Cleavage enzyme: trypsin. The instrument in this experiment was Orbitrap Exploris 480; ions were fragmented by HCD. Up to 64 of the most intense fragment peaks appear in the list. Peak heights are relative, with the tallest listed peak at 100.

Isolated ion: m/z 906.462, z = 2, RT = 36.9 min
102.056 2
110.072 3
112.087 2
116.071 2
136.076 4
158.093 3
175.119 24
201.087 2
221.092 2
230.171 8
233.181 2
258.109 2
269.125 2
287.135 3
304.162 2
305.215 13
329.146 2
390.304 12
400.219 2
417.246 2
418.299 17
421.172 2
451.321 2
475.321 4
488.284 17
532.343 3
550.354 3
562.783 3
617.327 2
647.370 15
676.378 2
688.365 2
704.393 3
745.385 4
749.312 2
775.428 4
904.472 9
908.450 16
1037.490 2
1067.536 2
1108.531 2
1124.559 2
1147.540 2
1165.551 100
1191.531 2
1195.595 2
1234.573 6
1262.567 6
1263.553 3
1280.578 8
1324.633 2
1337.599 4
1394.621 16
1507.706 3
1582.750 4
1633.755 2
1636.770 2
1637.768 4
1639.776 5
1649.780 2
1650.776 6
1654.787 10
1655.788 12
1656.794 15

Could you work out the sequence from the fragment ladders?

Converting the precursor at m/z 906.462 (2+) to neutral mass gives 1810.909 Da.

y-ion ladder, read starting at the C-terminus, from H2O plus a proton (19.018):
y1 175.119: +156.101 = R
y2 304.162: +129.043 = E
y3 417.246: +113.084 = L/I
y4 488.284: +71.038 = A
y5 617.327: +129.043 = E
y6 688.365: +71.038 = A
y7 745.385: +57.020 = G
y8 908.450: +163.065 = Y
y9 1037.490: +129.040 = E
y10 1108.531: +71.041 = A
y11 1165.551: +57.020 = G
y12 1280.578: +115.027 = D
y13 1337.599: +57.021 = G
y14 1394.621: +57.022 = G
Final y -> MH+: 417.30 = L/I with the terminal +304.21

Take a proton (1.007) as the start and read the b series from the N-terminus:
b1 418.299: +417.292 = L/I with the terminal +304.21
b2 475.321: +57.022 = G
b3 532.343: +57.022 = G
b4 647.370: +115.027 = D
b5 704.393: +57.023 = G
b6 775.428: +71.035 = A
b7 904.472: +129.044 = E
b8 1067.536: +163.064 = Y
b9 1124.559: +57.023 = G
b10 1195.595: +71.036 = A
b11 1324.633: +129.038 = E

It matches [TMTpro]-IGGDGAEYGAEALER, which is 1810.902 Da by calculation. Telling L from I takes more than these masses.

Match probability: 0.99
Fragment assignments: y_11 (1165.55) | y_1 (175.12) | y_4 (488.28) | b_1 (418.30) | y_14 (1394.62) | y_8 (908.45) | b_4 (647.37) | whole tag (305.22) | a_1 (390.30) | b_7 (904.47) | y_12 (1280.58) | y_12-H2O (1262.57) | Y immonium (136.08) | y_13 (1337.60) | y_7 (745.39) | b_2 (475.32) | b_6 (775.43) | b_5 (704.39) | y_2-NH3 (287.14) | b_3 (532.34) | y_12-NH3 (1263.55) | y_1-NH3 (158.09) | y_11-H2O (1147.54) | y_10 (1108.53) | y_3 (417.25) | b_9 (1124.56) | y_2 (304.16) | y_6 (688.37) | y_5 (617.33) | R-NH3 immonium (112.09) | y_9 (1037.49) | b_8 (1067.54) | internal GAEA (329.15) | internal GAEY (421.17) | b_10 (1195.60) | internal AE (201.09) | E immonium (102.06) | b_11 (1324.63) | internal GAE (258.11) | y_3-NH3 (400.22) | internal YG (221.09)